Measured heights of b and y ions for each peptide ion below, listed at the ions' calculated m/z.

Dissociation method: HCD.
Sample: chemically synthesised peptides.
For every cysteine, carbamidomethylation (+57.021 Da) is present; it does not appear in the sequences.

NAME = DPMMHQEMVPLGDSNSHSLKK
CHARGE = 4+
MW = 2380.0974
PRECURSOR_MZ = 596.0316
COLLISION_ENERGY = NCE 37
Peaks
147.113;64 <y1>,
213.087;19 <b2>,
275.208;28 <y2>,
388.292;7 <y3>,
428.230;27 <y12^3>,
435.168;37 <b7^2>,
450.749;19 <y8^2>,
475.324;25 <y4>,
500.688;12 <b8^2>,
536.773;65 <y10^2>,
593.315;44 <y11^2>,
612.227;23 <b5>,
612.383;18 <y5>,
641.841;70 <y12^2>,
699.415;8 <y6>,
740.285;25 <b6>,
813.458;11 <y7>,
869.328;100 <b7>,
900.490;31 <y8>,
1000.369;62 <b8>,
1015.517;14 <y9>,
1072.538;73 <y10>,
1099.437;15 <b9>,
1185.622;23 <y11>,
1282.675;9 <y12>

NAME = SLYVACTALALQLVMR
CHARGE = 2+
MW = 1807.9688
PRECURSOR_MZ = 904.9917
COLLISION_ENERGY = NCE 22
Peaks
364.187;85 <b3>,
405.228;26 <y3>,
463.255;26 <b4>,
534.292;67 <b5>,
646.370;68 <y5>,
759.455;85 <y6>,
804.934;24 <y14^2>,
830.492;90 <y7>,
866.408;23 <b8>,
943.576;100 <y8>,
979.492;30 <b9>,
1050.529;28 <b10>,
1115.661;39 <y10>,
1275.691;90 <y11>,
1346.728;57 <y12>

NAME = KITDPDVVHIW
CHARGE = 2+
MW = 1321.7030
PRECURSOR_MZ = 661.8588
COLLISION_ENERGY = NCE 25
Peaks
205.097;12 <y1>,
242.186;8 <b2>,
318.181;19 <y2>,
433.232;2 <y7^2>,
455.240;16 <y3>,
458.261;39 <b4>,
503.272;100 <b9^2>,
554.309;4 <y4>,
559.814;75 <b10^2>,
670.341;6 <b6>,
769.409;5 <b7>,
865.457;44 <y7>,
868.477;24 <b8>,
980.484;9 <y8>,
1005.536;27 <b9>,
1081.531;38 <y9>,
1194.615;13 <y10>

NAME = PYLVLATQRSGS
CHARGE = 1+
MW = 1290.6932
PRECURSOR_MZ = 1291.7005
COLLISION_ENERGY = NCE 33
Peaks
261.123;46 <b2>,
374.207;100 <b3>,
406.204;11 <y4>,
473.276;62 <b4>,
534.263;9 <y5>,
586.360;30 <b5>,
635.311;8 <y6>,
657.397;23 <b6>,
706.348;8 <y7>,
758.445;6 <b7>,
819.432;7 <y8>,
886.503;4 <b8>,
918.500;6 <y9>,
1031.584;3 <y10>,
1042.604;22 <b9>,
1129.636;7 <b10>,
1186.658;11 <b11>

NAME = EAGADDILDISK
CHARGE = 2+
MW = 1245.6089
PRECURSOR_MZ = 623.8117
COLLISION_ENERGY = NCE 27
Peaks
147.113;12 <y1>,
201.087;29 <b2>,
234.145;73 <y2>,
258.108;14 <b3>,
329.146;6 <b4>,
344.716;1 <y6^2>,
347.229;30 <y3>,
459.743;2 <y8^2>,
462.256;66 <y4>,
495.261;3 <y9^2>,
523.772;4 <y10^2>,
559.199;2 <b6>,
559.290;7 <y11^2>,
575.340;93 <y5>,
672.284;3 <b7>,
688.424;39 <y6>,
803.451;59 <y7>,
918.478;100 <y8>,
989.515;12 <y9>,
1013.479;1 <b10>,
1046.536;64 <y10>,
1117.573;3 <y11>